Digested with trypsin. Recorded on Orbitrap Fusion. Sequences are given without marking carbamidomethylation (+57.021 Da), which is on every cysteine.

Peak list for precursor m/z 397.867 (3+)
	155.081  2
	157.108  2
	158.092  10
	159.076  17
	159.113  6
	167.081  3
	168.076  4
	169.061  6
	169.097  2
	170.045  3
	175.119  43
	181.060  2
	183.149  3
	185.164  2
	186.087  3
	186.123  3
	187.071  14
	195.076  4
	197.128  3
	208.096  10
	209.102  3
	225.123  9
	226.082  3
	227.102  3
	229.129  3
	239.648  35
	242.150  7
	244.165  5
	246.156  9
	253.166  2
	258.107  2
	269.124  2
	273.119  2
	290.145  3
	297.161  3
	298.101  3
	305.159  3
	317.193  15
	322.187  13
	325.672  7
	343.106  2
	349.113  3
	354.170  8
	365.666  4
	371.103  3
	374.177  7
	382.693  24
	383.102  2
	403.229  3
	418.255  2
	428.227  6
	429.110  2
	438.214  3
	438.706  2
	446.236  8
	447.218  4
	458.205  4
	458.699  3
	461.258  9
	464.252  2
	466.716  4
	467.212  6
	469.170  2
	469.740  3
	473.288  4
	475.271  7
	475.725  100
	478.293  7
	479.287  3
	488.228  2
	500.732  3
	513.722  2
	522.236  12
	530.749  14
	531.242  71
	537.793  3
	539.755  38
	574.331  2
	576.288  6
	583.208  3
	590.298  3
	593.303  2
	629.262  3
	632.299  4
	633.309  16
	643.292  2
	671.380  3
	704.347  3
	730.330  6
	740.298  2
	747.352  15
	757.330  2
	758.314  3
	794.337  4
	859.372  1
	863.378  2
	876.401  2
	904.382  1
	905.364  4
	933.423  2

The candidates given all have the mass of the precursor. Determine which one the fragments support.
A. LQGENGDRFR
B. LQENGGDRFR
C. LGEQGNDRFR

Selected: A, LQGENGDRFR. Series b and y, matched ions: 11 for A, 9 for B and 7 for C.

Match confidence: 99%
Peak annotations:
- y1, 175.119
- y2, 322.187
- y3, 478.293
- y3++, 239.648
- y4++, 297.161
- y5++, 325.672
- y6++, 382.693
- y7++, 447.218
- y8++, 475.725
- y9++, 539.755
- b2, 242.150
- y1-H2O, 157.108
- y1-NH3, 158.092
- y2-NH3, 305.159
- y3-NH3, 461.258
- y4-NH3, 576.288
- y5-NH3, 633.309
- y6-NH3, 747.352
- y6-NH3++, 374.177
- y7-NH3, 876.401
- y7-H2O++, 438.214
- y7-NH3++, 438.706
- y8-NH3, 933.423
- y8-H2O++, 466.716
- y8-NH3++, 467.212
- y9-H2O++, 530.749
- y9-NH3++, 531.242
- b2-NH3, 225.123
- b9-NH3++, 500.732
- GE-CO internal, 159.076
- GE-H2O internal, 169.061
- QG internal, 186.087
- GE internal, 187.071